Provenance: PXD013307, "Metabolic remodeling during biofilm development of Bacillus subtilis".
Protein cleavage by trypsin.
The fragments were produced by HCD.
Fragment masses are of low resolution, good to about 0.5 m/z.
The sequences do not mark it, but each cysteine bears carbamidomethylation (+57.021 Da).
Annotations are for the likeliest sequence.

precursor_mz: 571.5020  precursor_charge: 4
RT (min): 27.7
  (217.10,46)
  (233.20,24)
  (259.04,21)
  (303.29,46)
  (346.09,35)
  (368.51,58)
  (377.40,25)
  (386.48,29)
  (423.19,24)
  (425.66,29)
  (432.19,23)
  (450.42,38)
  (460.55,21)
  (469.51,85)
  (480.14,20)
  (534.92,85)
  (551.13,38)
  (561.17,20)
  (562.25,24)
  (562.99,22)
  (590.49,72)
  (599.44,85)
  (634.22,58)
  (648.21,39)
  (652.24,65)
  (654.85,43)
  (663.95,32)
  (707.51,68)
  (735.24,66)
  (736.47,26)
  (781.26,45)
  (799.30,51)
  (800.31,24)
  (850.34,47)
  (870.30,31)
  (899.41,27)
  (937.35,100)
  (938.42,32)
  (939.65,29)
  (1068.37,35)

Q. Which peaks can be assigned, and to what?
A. 937.35 is y8, 599.44 is y10^2, 534.92 is b11-H2O^2 or y9^2, 707.51 is y12^2, 735.24 is y6, 652.24 is b7, 634.22 is b7-H2O, 799.30 is b8, 850.34 is y7, 303.29 is y2, 781.26 is b8-H2O, 648.21 is y5, 551.13 is b6, 1068.37 is y9, 663.95 is y11^2, 938.42 is y8 iso1, 870.30 is b9, 425.66 is y7^2, 423.19 is b4, 800.31 is b8 iso1, 432.19 is y3, 561.17 is y4, 480.14 is b5

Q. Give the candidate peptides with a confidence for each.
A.
1. DGIHGATFASEEMSDSSEEKR: 99%

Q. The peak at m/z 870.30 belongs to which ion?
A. The peak at m/z 870.30 is assigned to b9, which represents the first 9 residues (DGIHGATFA), charge 1+.